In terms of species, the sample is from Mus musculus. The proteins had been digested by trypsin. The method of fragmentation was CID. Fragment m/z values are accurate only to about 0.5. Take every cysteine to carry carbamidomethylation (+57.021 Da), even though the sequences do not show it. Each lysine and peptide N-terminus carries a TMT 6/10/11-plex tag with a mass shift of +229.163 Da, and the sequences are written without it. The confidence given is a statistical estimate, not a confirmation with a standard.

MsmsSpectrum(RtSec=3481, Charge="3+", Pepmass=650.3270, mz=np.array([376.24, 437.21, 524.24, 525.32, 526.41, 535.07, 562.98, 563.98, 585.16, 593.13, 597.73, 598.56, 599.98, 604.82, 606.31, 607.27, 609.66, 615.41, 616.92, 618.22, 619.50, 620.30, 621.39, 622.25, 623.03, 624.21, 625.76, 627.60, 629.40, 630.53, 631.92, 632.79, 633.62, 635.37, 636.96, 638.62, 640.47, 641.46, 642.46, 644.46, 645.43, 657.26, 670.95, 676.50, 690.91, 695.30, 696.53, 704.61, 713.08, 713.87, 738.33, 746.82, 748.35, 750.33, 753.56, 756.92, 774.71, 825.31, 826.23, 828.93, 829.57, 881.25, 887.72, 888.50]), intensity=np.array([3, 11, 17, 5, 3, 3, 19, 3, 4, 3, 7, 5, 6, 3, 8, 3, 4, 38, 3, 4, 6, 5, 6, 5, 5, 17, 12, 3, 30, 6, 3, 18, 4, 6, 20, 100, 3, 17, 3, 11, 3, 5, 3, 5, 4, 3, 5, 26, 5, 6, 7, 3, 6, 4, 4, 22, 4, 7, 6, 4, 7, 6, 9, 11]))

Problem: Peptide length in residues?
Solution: 15 residues.

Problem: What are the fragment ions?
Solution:
| m/z | ion |
|---|---|
| 437.21 | y3 +YVR |
| 524.24 | y4 +S |
| 738.33 | y6 +TL |
| 825.31 | y7 +S |
| 606.31 | b3 +NVY |
| 750.33 | b5 +SG |
| 562.98 | b8^2 +MNE |
| 756.92 | b12^2 |
| 887.72 | b14^2 +YV |
| 644.46 | parent-18^3 |
| 525.32 | y4 isotope |
| 607.27 | b3 isotope |

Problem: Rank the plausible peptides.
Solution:
1) NVYSGMNESTLSYVR (confident, 99%)